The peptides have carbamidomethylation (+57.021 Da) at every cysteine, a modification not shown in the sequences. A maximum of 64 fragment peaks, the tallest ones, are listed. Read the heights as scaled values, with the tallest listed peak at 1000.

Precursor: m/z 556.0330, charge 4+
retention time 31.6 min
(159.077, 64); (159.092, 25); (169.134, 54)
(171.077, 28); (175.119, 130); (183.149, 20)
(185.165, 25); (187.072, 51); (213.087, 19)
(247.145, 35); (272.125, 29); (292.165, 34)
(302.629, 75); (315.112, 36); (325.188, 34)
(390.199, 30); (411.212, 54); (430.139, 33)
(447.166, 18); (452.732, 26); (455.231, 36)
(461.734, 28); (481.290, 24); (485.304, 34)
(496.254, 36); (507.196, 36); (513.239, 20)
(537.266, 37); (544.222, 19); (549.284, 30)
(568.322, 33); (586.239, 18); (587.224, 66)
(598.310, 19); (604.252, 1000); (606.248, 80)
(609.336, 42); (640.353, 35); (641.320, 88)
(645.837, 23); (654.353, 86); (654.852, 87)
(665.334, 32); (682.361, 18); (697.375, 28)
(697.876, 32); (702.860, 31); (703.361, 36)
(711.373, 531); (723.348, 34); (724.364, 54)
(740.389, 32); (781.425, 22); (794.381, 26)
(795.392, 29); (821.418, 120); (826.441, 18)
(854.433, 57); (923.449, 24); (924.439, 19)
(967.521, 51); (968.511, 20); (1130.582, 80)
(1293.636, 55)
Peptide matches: {"KYYLNVCRPLNPVPGCDR": 0.99}
Chemical formula: C97H153N29O27S2; Precursor error: +4.4 ppm; Matched intensity: 61%; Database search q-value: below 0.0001; Protein match: Cation-independent mannose-6-phosphate receptor (Igf2r, Q07113); Neutral mass: 2220.103 Da
Peak identities: y1 (175.119) | b2 (292.165) | y5++ (302.629) | int PGC (315.112) | int PLN (325.188) | int PGCD (430.139) | b3 (455.231) | int RPLN (481.290) | y4 (507.196) | b8++ (549.284) | y5-H2O (586.239) | y5-NH3 (587.224) | y5 (604.252) | b10-NH3++ (645.837) | b10++ (654.353) | b10++ 13C (654.852) | b5-NH3 (665.334) | b5 (682.361) | b11-NH3++ (702.860) | b11-NH3++ 13C (703.361) | b11++ (711.373) | b6 (781.425) | b7-H2O (923.449) | b7-NH3 (924.439)

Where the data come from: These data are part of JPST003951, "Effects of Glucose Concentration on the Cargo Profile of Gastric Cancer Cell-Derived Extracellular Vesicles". The origin of the sample is Mus musculus. Sample details: strain: GAN-KP gastric cancer cells; material: extracellular vesicles from conditioned medium. Digestion: trypsin. Data were collected on Q Exactive.